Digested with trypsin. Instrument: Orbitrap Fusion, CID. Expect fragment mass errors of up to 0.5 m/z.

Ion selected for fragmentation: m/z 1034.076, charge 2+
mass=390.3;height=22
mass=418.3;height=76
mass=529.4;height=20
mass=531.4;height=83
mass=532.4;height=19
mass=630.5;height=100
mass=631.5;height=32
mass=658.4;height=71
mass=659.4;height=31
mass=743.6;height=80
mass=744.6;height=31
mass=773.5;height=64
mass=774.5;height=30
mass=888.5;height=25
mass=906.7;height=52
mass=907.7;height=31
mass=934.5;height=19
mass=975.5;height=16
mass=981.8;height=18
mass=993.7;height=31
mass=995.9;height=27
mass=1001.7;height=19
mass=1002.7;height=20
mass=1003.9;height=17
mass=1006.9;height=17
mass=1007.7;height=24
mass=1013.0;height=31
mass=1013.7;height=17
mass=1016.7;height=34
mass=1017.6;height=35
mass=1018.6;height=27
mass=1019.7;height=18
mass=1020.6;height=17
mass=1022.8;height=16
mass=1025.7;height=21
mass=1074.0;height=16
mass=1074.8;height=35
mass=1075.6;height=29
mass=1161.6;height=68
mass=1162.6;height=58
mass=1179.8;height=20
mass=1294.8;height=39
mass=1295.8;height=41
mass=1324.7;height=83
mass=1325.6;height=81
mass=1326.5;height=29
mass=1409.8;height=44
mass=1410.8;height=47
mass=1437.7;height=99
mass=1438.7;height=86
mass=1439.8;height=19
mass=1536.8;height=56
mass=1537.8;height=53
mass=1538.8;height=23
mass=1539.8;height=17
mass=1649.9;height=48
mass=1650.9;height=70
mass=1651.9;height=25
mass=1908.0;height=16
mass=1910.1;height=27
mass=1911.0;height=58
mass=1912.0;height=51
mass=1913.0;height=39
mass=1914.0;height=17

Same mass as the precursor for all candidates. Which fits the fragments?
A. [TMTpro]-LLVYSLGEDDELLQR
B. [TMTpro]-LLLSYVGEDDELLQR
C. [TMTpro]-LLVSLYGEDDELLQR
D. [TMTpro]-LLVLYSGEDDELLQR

D, sequence [TMTpro]-LLVLYSGEDDELLQR. In terms of matched b and y ions, the counts are 18 for A, 16 for B, 18 for C and 22 for D.

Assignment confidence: 99%
Peaks accounted for: 529.4: y4, 658.4: y5, 773.5: y6, 888.5: y7, 1017.6: y8, 1074.8: y9, 1161.6: y10, 1324.7: y11, 1437.7: y12, 1536.8: y13, 1649.9: y14, 418.3: b1, 531.4: b2, 630.5: b3, 743.6: b4, 906.7: b5, 993.7: b6, 1179.8: b8, 1294.8: b9, 1409.8: b10, 390.3: a1, 1022.8: a7, 532.4: b2 isotope, 631.5: b3 isotope, 659.4: y5 isotope, 744.6: b4 isotope, 774.5: y6 isotope, 907.7: b5 isotope, 1018.6: y8 isotope, 1075.6: y9 isotope, 1162.6: y10 isotope, 1325.6: y11 isotope, 1410.8: b10 isotope, 1438.7: y12 isotope, 1537.8: y13 isotope